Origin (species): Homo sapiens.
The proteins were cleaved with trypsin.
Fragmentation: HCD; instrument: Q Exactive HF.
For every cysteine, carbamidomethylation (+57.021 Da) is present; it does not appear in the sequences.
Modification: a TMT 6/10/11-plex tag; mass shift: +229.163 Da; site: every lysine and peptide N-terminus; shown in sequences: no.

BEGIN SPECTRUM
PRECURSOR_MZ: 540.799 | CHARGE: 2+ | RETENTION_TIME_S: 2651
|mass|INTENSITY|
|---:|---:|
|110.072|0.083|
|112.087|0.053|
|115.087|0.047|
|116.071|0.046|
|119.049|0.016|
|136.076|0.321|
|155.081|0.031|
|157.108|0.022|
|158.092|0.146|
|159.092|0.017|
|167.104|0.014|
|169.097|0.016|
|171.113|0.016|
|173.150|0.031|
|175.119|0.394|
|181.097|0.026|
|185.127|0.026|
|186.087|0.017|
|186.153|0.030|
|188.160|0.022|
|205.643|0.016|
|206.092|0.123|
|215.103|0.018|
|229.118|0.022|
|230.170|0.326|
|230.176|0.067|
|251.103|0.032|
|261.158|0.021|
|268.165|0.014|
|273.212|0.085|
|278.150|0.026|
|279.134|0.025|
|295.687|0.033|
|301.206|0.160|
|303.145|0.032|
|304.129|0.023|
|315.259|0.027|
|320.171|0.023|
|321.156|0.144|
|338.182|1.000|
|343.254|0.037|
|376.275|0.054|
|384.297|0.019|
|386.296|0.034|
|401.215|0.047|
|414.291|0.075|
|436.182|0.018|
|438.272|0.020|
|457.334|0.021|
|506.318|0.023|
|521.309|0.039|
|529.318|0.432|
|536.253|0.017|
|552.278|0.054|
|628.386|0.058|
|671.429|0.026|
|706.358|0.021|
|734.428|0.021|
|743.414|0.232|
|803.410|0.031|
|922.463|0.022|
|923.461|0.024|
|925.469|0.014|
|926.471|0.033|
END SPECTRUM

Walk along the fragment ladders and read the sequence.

Precursor: m/z 540.799; charge: 2+; neutral mass: 1079.583 Da.

Reading from the C-terminal end, the y series starts at water plus a proton (19.018):
y1 175.119: +156.101 = R
y2 338.182: +163.063 = Y
y4 552.278: +214.096 = a gap consistent with D + V
Difference between MH+ and the last y ion: 528.31 = a gap consistent with L/I + W, after taking off the terminal +229.16

b series | from N-terminus | start H+ (1.007):
b1 301.206: +300.199 = A with the terminal +229.16
b2 414.291: +113.085 = L/I
b3 529.318: +115.027 = D
b4 628.386: +99.068 = V
b5 743.414: +115.028 = D
Subtract the last b ion from the whole peptide (MH+, less water): 319.17 = a gap consistent with R + Y

With a calculated mass of 1079.581 Da, ALDVDYR is the matched peptide. The mass differences alone cannot distinguish L from I.

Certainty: high
Explained peaks: 112.087 (immonium R-NH3), 136.076 (immonium Y), 157.108 (y1-H2O), 158.092 (y1-NH3), 175.119 (y1), 215.103 (internal-DV), 229.118 (internal-LD), 230.170 (cleaved tag), 273.212 (a1), 301.206 (b1), 320.171 (y2-H2O), 321.156 (y2-NH3), 338.182 (y2), 386.296 (a2), 414.291 (b2), 436.182 (y3-NH3), 529.318 (b3), 552.278 (y4), 628.386 (b4), 743.414 (b5)